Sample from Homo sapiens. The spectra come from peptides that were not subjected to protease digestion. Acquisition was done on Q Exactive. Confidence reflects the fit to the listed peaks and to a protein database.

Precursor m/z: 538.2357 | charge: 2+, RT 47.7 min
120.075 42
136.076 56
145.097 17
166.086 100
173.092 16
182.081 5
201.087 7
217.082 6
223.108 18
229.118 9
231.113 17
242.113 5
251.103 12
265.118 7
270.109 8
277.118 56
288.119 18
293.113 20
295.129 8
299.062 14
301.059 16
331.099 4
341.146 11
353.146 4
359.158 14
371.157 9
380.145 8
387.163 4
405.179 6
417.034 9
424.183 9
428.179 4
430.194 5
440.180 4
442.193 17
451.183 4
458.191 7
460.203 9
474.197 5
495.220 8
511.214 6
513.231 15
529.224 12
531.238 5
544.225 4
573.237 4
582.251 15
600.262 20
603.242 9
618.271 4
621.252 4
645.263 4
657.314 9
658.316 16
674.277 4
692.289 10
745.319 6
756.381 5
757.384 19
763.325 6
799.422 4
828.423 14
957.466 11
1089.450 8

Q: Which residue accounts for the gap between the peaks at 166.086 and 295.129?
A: Spacing 129.043 -> glutamate (E), residue mass 129.043.

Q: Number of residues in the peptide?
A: Residue count: 10.

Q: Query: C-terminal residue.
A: Phenylalanine (F)

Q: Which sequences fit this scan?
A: TASEAASYEF
Match probability: 0.99
Alternatives: n/a

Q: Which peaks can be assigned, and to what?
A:
m/z 166.086: y1+
m/z 295.129: y2+
m/z 458.191: y3+
m/z 173.092: b2+
m/z 460.203: b5+
m/z 531.238: b6+
m/z 618.271: b7+
m/z 277.118: y2-H2O+
m/z 440.180: y3-H2O+
m/z 242.113: b3-H2O+
m/z 371.157: b4-H2O+
m/z 442.193: b5-H2O+
m/z 513.231: b6-H2O+
m/z 600.262: b7-H2O+
m/z 763.325: b8-H2O+
m/z 145.097: a2+
m/z 529.224: precursor-H2O++
m/z 201.087: internal EA
m/z 217.082: internal SE
m/z 223.108: internal SY-CO
m/z 251.103: internal SY
m/z 265.118: internal YE-CO
m/z 270.109: internal ASE-H2O
m/z 288.119: internal ASE
m/z 293.113: internal YE
m/z 359.158: internal ASEA
m/z 380.145: internal SYE
m/z 451.183: internal ASYE
m/z 136.076: immonium Y

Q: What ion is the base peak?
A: m/z 166.086 is labelled y1+, which refers to the last residue (F), charge 1+.

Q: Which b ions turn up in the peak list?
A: b2, b5, b6 and b7.

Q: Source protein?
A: Developmentally-regulated GTP-binding protein 2 (DRG2, P55039), residues 85 to 94.